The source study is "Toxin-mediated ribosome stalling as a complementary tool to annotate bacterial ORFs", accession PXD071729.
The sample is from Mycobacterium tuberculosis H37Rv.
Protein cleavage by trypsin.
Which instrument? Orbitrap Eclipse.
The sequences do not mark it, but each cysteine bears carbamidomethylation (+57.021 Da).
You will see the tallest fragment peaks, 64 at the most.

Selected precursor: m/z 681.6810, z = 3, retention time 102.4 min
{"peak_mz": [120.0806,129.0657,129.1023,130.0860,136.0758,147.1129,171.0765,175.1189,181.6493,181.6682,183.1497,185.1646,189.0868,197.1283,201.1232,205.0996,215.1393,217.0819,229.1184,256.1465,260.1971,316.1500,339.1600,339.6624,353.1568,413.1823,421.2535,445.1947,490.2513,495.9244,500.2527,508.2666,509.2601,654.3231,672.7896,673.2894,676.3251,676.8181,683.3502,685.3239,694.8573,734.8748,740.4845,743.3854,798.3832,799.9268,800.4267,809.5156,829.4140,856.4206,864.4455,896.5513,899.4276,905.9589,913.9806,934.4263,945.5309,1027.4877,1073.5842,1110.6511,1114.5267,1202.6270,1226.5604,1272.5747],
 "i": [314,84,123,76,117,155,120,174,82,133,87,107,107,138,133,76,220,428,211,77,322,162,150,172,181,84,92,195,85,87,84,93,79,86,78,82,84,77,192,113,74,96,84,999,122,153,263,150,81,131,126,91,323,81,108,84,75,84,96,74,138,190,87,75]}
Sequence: TDVELPWEQLDKVDDLK
Posterior probability: 99%
Formula: C91H143N21O32 | Precursor mass error: +0.2 ppm | Matched intensity: 43% | Bonds covered: 11 of 16 | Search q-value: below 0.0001 | Protein match: S-adenosylmethionine synthase (metK, P9WGV1)
Peak labels:
129.1023: y1-H2O
130.0860: y1-NH3
147.1129: y1
189.0868: a2
217.0819: b2
260.1971: y2
316.1500: b3
413.1823: internal PWE
445.1947: b4
490.2513: y4
654.3231: internal PWEQL
694.8573: y11^2+
734.8748: y12-NH3^2+
743.3854: y12^2+
799.9268: y13^2+
800.4267: y13^2+ iso1
864.4455: y14^2+
913.9806: y15^2+
945.5309: y8
1073.5842: y9
1202.6270: y10
Likely co-fragmented peptide: EIEVGFPSASQTDFDFVR (3+, m/z 681.99): y1 175.1189, y3 421.2535, y5 683.3502, y6 798.3832, y7 899.4276, y8 1027.4877